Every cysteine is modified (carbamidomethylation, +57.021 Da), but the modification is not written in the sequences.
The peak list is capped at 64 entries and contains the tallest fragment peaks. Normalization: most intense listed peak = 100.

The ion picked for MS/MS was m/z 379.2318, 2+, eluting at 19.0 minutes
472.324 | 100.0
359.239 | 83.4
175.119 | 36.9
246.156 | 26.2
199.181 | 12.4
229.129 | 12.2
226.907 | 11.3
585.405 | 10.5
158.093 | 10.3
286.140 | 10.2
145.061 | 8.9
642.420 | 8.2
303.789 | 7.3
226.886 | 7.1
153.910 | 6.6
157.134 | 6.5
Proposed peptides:
- DLGVVVR [80%]
Neutral mass: 756.449 Da
Fragment assignments: y1-NH3 158.093, y1 175.119, b3 286.140, y4 472.324, y6 642.420

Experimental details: The sample comes from Escherichia coli. Recorded for this sample: strain: JW0336 (Keio collection, lacI deletion); material: affinity-purified Pdu microcompartments; treatment: L-arabinose induction; dose: 0.4% L-arabinose; time: 1 h induction; medium: M9 minimal medium with 0.2% glucose; extract: SDS-PAGE gel band tryptic digest; method: nanoLC C18, solariX XR FT-ICR, HCD MS/MS. The digestion used trypsin. The technique used to fragment the peptides was HCD.